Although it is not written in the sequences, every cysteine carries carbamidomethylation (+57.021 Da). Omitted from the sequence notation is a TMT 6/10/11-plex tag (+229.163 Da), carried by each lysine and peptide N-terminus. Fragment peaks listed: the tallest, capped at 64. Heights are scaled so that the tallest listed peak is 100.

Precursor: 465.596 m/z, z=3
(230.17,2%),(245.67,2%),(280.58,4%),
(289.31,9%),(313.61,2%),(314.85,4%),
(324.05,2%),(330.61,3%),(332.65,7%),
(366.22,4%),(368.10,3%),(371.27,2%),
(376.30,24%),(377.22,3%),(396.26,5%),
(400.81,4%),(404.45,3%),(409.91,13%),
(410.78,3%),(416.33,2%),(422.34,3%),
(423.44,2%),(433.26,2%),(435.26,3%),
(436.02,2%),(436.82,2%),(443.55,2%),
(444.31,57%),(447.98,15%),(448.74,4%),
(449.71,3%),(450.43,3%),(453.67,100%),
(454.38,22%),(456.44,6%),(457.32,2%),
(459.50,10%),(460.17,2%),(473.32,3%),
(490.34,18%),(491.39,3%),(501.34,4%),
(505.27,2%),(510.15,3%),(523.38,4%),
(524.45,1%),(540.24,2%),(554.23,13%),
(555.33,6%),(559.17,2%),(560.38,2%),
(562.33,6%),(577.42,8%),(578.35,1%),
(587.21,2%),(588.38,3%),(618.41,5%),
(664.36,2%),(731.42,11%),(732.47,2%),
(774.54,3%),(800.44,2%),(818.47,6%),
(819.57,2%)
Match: CLDLSSNK
Estimated probability: 98%
PTMs: only the fixed ones | Chemical formula: C53[13C]8H105N13[15N]2O19S | Bond coverage: 5 of 7 | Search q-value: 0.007 | Taxon: Homo sapiens | Residues whose order the peaks leave open: C1-D3
Fragment annotation: y3^2+ (289.31), b4^2+ (366.22), y1 (376.30), y1 isotope (377.22), b5^2+ (409.91), b6-18^2+ (444.31), b6^2+ (453.67), y2-17 (473.32), y2 (490.34), y2 isotope (491.39), y3-17 (560.38), y3 (577.42), y3 isotope (578.35), b3 (618.41), b4 (731.42), b4 isotope (732.47), b5-18 (800.44), b5 (818.47), b5 isotope (819.57)

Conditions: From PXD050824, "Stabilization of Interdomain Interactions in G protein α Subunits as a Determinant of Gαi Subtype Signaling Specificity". Sample source (organism): Homo sapiens. Protein cleavage by trypsin. Which instrument and fragmentation? Orbitrap Fusion and CID. Fragments were measured at unit resolution, so match them within 0.5 m/z.